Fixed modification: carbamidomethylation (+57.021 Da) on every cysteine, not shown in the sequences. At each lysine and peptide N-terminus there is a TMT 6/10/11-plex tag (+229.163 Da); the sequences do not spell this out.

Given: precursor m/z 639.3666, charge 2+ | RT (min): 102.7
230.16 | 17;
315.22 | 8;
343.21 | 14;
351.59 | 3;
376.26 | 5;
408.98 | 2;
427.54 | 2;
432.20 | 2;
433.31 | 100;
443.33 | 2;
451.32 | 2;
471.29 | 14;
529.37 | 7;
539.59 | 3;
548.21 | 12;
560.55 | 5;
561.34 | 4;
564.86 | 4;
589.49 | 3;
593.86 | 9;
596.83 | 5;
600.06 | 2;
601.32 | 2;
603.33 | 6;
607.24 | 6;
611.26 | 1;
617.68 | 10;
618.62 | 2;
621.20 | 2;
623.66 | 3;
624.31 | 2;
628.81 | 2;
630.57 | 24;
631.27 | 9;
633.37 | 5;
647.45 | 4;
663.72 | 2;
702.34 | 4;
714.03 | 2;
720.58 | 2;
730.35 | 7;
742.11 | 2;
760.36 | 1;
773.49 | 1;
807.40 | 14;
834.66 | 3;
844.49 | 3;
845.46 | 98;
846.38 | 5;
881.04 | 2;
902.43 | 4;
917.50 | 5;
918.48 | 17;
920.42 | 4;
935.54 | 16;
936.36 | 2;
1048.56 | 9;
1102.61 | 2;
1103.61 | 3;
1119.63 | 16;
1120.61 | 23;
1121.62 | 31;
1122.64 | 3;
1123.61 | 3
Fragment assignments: y1+ +K (376.26), y2+ +G (433.31), y3+ +D (548.21), y4+ +V (647.45), y5+ +C (807.40), y6+ +Q (935.54), b1+ +I (343.21), b2+ +Q (471.29), b3+ +C (631.27), b4+ +V (730.35), b5+ +D (845.46), b6+ +G (902.43), y6-H2O+ (917.50), y6-NH3+ (918.48), a1+ (315.22), a2+ (443.33), a3+ (603.33), p-H2O++ (630.57), b5+ iso1 (846.38), y6+ iso1 (936.36)
Best hit: IQCVDGK (confident)
Monoisotopic mass: 1276.7215 Da | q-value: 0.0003 | Stretches of unproven order: none

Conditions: Sample organism: Rattus norvegicus. Sample conditions: strain: Han Wistar (RjHan:WI); time: 12 weeks on diet; diet: CDAA and CSAA animals mixed in one TMT plex. Digestion protease: trypsin. Instrument = Orbitrap Fusion Lumos; fragmentation = CID. MS2 resolution: low (0.5 m/z tolerance).